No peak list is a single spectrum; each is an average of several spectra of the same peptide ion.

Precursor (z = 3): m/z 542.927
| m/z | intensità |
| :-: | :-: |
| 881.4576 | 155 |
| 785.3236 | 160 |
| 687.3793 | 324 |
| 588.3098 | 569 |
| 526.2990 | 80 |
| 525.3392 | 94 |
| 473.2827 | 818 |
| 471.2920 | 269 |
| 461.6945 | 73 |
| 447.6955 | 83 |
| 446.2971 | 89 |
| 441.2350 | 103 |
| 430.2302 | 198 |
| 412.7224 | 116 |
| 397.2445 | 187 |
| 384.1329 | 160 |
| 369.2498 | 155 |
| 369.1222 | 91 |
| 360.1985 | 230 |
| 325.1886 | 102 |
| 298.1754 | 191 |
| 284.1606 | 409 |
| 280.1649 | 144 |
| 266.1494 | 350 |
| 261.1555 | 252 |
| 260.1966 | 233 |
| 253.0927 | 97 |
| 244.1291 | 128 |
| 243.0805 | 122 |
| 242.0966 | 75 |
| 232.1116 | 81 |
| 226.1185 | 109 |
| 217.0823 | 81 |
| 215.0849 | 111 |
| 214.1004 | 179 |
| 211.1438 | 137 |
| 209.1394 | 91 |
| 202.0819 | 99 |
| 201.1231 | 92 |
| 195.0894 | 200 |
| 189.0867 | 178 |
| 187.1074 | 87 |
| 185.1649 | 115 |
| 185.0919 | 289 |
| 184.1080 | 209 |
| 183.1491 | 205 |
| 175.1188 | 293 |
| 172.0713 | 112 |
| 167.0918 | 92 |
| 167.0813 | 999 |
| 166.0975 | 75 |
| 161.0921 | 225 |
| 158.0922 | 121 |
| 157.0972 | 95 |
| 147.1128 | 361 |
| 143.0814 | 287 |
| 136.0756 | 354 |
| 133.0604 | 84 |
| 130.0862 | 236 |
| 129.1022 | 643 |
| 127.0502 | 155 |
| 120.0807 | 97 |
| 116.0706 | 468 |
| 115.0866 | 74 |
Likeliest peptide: QMGNSEVGHVN(deam)LGAGR (confidence 90%)
Modifications: deamidation on N11
Chemical formula: C65H107N23O24S
Theoretical neutral mass: 1625.7580 Da
Matched intensity: 25%
Cleavages seen: 7 of 15
From protein: 2,3-bisphosphoglycerate-independent phosphoglycerate mutase (gpmI, P37689)
Position in protein: 60-75
Stretches of unproven order: Q1-V7, G13-G15
Peak annotations:
| m/z | ion |
|---|---|
| 473.28 | y5 |
| 588.31 | y6 |
| 687.38 | y7 |
| 175.12 | y1 |
| 360.20 | y4 |
| 785.32 | b8-H2O |
| 881.46 | y9 |
| 243.08 | b2-NH3 |
| 158.09 | y1-NH3 |
| 412.72 | y8++ |
| 441.24 | y9++ |
| 232.11 | a2 |
| 242.10 | b2-H2O |
| 461.69 | b9-H2O++ |

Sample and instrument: Species sampled: Escherichia coli. Peptide fragmentation: HCD.